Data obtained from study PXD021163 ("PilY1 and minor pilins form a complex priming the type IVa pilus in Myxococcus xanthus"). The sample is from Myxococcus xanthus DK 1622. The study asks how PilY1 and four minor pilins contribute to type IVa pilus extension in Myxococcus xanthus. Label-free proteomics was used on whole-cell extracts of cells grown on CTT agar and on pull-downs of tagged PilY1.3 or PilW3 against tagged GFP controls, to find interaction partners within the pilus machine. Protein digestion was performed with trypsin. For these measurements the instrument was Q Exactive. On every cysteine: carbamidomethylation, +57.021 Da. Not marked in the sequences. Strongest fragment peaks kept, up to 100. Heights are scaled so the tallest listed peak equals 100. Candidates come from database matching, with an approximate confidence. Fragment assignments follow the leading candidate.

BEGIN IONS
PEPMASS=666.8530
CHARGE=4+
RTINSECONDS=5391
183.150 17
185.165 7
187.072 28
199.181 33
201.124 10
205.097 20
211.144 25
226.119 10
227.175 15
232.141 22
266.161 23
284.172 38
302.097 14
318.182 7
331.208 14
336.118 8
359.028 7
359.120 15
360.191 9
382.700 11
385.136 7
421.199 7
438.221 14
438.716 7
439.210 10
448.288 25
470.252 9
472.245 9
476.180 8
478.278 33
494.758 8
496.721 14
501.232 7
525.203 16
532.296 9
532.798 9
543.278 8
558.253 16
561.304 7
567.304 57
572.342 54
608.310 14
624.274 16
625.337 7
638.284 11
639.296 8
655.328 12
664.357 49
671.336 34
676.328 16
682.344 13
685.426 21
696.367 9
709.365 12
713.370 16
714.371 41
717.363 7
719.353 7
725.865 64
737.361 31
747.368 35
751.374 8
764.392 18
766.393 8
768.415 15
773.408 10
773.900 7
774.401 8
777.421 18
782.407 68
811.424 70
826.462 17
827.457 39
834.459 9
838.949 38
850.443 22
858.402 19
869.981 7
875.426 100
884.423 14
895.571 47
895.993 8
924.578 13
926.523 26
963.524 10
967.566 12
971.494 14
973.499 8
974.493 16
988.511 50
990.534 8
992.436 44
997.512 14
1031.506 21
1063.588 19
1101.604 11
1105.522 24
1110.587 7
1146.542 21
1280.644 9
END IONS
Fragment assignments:
284.172 → y2
470.252 → y3
567.304 → y4
714.371 → y5
827.457 → y6
926.523 → y7
1063.588 → y8
532.296 → y8++
682.344 → y11++
725.865 → y12++
782.407 → y13++
838.949 → y14++
205.097 → b2
318.182 → b3
561.304 → b5
676.328 → b6
747.368 → b7
875.426 → b8
438.221 → b8++
988.511 → b9
494.758 → b9++
1101.604 → b10
266.161 → y2-H2O
773.408 → y13-H2O++
773.900 → y13-NH3++
858.402 → b8-NH3
302.097 → DDA internal
421.199 → PWH internal
532.798 → y8++ 13C
774.401 → y13-NH3++ 13C
Proposed peptides:
1. GFLKDDAQLLISDNAHVIFPWHK: 0.99
Chemical formula: C125H186N32O33
Calculated mass: 2663.3860 Da
Mass error: -1.2 ppm
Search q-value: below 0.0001
Observed mass: 2663.383 Da
Order not shown by the fragments: G1-F2, K4-D5, D13-A15, H22-K23